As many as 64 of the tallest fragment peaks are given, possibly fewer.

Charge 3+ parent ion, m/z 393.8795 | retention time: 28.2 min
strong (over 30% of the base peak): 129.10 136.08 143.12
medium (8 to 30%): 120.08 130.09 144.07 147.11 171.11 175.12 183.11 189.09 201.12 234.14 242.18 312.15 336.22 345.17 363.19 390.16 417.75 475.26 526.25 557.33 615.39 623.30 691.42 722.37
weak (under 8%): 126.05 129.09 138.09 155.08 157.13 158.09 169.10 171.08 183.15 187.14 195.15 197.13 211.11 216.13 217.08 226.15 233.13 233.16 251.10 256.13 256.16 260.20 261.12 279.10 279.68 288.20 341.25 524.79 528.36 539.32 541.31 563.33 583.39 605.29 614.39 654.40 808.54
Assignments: 147.11 is y1 +K; 234.14 is y2 +S; 363.19 is y3 +E; 526.25 is y4 +Y; 623.30 is y5 +P; 312.15 is y5^2; 722.37 is y6 +V; 217.08 is b2 +DT; 557.33 is b5 +LKV; 129.10 is y1-H2O; 130.09 is y1-NH3; 216.13 is y2-H2O; 345.17 is y3-H2O; 605.29 is y5-H2O; 539.32 is b5-H2O; 189.09 is a2; 341.25 is internal LKV; 390.16 is internal PYE; 136.08 is Imm-Y
Proposed sequence: DTLKVPYESK
Posterior probability: 70%
Other possibilities: DTIKVPYESK, 30%
Mass alone cannot separate the I and L versions.
Measured neutral mass: 1178.617 Da

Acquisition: The sample under study is from Arabidopsis thaliana. Digestion protease: trypsin. Note that the data were acquired on Orbitrap Exploris 480 with HCD fragmentation.